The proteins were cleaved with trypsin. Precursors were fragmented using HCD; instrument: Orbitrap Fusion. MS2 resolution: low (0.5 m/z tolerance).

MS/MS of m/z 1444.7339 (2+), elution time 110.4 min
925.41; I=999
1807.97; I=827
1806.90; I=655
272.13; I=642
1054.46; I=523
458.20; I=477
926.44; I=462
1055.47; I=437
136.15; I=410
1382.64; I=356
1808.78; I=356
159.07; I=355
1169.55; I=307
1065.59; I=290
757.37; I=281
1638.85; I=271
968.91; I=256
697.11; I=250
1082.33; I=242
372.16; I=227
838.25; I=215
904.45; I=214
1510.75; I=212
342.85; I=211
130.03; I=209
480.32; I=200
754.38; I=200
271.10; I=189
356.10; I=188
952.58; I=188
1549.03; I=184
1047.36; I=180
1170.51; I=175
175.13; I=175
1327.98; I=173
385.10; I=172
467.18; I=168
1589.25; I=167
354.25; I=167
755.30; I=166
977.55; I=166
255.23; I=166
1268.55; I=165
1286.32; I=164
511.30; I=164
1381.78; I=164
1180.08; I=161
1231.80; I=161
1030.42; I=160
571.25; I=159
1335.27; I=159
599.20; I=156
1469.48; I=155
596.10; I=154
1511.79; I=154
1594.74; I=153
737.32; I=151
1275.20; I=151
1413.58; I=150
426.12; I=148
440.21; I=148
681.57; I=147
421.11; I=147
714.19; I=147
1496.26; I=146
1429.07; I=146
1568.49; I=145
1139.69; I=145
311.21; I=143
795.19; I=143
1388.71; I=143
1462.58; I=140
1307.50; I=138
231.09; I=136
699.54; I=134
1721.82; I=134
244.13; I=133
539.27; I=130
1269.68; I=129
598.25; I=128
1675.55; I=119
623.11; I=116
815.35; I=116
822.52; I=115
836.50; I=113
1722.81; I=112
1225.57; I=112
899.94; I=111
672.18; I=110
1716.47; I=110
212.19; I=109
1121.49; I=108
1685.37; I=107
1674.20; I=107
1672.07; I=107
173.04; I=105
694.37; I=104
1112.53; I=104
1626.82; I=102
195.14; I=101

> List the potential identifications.
NGVTLNDGPTLPAGAELVDEPAWLWPR
Match confidence: almost certain

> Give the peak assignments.
y1 +R = 175.13 | y2 +P = 272.13 | y3 +W = 458.20 | y5 +WL = 757.37 | y7 +PA = 925.41 | y8 +E = 1054.46 | y9 +D = 1169.55 | y10 +V = 1268.55 | y11 +L = 1381.78 | y12 +E = 1510.75 | y14 +GA = 1638.85 | y16 +PA = 1806.90 | b3 +NGV = 271.10 | b4 +T = 372.16 | b6 +LN = 599.20 | b7 +D = 714.19 | b14 = 1307.50 | y3-H2O = 440.21 | b5-H2O = 467.18 | b8-NH3 = 754.38 | y4 or a6 = 571.25 | imm W = 159.07 | y7 13C = 926.44 | y8 13C = 1055.47 | y9 13C = 1170.51 | y10 13C = 1269.68 | y12 13C = 1511.79 | y16 13C = 1807.97

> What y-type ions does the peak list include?
y1, y2, y3, y5, y7, y8, y9, y10, y11, y12, y14 and y16.

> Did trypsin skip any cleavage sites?
The peptide contains none.